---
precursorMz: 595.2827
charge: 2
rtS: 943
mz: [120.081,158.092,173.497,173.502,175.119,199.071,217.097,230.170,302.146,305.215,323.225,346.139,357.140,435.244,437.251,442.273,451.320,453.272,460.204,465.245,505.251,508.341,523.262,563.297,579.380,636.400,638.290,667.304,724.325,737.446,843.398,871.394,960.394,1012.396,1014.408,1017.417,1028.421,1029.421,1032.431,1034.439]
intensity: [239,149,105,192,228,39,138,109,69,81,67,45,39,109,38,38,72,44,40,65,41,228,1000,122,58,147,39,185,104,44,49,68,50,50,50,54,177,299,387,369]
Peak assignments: 120.081 is Imm-F, 158.092 is y1-NH3, 175.119 is y1, 302.146 is y3-NH3, 305.215 is tag ion, 437.251 is a1, 465.245 is b1, 505.251 is y5-H2O, 523.262 is y5, 638.290 is y6, 667.304 is b3, 724.325 is b4, 843.398 is a5, 871.394 is b5
Ranking:
1. [+304.2071]-C[+57.0215]SDGFSGR, 99%
Elemental formula: C42[13C]7H77N13[15N]2O17S; Precursor mass error: -0.8 ppm; Cleavages seen: 6 of 7; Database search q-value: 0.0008; From protein: Kalirin (Kalrn, P97924); Protein positions: 240-247; Observed mass: 1188.551 Da; Order not fixed by the main ion series: S6-G7

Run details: Sample source (organism): Rattus norvegicus. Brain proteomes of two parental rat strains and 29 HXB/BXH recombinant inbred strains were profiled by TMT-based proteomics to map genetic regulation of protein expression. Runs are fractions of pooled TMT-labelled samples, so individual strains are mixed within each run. Recorded for this sample: material: whole brain. Cleavage enzyme: trypsin. Instrument: Orbitrap Fusion; fragmentation: HCD.